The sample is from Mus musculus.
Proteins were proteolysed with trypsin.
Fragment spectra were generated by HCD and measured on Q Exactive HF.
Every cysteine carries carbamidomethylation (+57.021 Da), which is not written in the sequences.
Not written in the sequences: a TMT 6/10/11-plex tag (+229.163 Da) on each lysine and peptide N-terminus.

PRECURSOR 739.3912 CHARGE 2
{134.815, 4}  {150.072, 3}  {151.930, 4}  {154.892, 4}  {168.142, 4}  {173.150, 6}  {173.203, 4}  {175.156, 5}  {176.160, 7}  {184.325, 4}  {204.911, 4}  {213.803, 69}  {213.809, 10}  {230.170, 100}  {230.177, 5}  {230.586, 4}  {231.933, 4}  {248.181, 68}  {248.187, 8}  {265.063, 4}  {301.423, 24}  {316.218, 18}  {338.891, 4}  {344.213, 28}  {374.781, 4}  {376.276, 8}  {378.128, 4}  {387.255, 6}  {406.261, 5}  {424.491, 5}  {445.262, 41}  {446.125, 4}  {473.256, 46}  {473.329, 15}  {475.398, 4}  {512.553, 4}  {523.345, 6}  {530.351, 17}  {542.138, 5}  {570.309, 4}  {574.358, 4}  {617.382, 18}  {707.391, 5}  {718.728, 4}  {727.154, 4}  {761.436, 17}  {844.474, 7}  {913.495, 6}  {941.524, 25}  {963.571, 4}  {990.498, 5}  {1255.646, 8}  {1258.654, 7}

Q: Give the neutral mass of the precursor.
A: In daltons, 1476.768, from (m/z − 1.00728) × 2.

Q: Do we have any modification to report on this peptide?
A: Modified: yes (oxidation on M4).

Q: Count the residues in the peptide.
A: The peptide is 10 residues long.

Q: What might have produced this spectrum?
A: NEPM[Oxidation]GSSGPK (99%)

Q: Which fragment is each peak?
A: whole tag = 230.170, b2 = 473.256, a2 = 445.262, b1 = 344.213, y8-CH4SO = 941.524, y4 = 617.382, a1 = 316.218, y3 = 530.351, y6 = 761.436, y2 = 473.329, y1 = 376.276, y7-CH4SO = 844.474, precursor-CH4SO^2 = 707.391, b3 = 570.309